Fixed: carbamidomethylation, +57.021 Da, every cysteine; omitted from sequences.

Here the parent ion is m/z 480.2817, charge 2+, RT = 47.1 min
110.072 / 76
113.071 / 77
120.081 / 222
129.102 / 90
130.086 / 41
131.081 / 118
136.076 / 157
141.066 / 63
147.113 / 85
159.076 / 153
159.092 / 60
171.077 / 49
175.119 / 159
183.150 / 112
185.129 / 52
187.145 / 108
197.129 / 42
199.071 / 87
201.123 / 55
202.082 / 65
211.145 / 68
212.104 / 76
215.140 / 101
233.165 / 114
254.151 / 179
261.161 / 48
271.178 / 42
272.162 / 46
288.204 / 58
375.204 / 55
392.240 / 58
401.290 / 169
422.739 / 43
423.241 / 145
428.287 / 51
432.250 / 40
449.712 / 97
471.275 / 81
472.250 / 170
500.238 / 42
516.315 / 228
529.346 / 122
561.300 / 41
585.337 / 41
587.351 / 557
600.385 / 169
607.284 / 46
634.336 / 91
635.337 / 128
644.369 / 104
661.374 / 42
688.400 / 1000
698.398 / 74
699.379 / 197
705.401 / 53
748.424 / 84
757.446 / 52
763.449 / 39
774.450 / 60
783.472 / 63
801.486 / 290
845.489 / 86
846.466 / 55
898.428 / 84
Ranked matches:
1. GTLTADILR (99%)
PTMs: none | Elemental formula: C41H74N12O14 | Theoretical neutral mass: 958.5447 Da | Error: +4.3 ppm | Matched intensity: 48% | Bond coverage: 7 of 8 | From protein: Protein arginine methyltransferase NDUFAF7, mitochondrial (Ndufaf7, Q9CWG8) | Location: 123-131 | Observed mass: 958.549 Da | Order not shown by the fragments: G1-T2
Explained peaks: 131.081 -> a2, 141.066 -> b2-18, 159.076 -> b2, 175.119 -> y1, 187.145 -> int(TL-28), 197.129 -> int(TL-18), 215.140 -> int(TL), 254.151 -> b3-18, 271.178 -> y2-17, 272.162 -> b3, 288.204 -> y2, 392.240 -> y7-18^2, 401.290 -> y3, 471.275 -> parent-18^2, 516.315 -> y4, 587.351 -> y5, 688.400 -> y6, 783.472 -> y7-18, 801.486 -> y7
Looks chimeric with: LFNIPAER [z=2] - 261.161 -> b2, 375.204 -> b3, 472.250 -> y4, 585.337 -> b5, 699.379 -> y6

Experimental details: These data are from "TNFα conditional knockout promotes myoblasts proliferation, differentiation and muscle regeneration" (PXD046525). The sample under study is from Mus musculus. Recorded for this sample: material: primary myoblasts; genotype: floxed control (Tnf flox); time: 2 days differentiation; extract: cytoplasmic protein fraction. Digestion enzyme: trypsin. MS/MS on Orbitrap Exploris 480, fragmentation by HCD.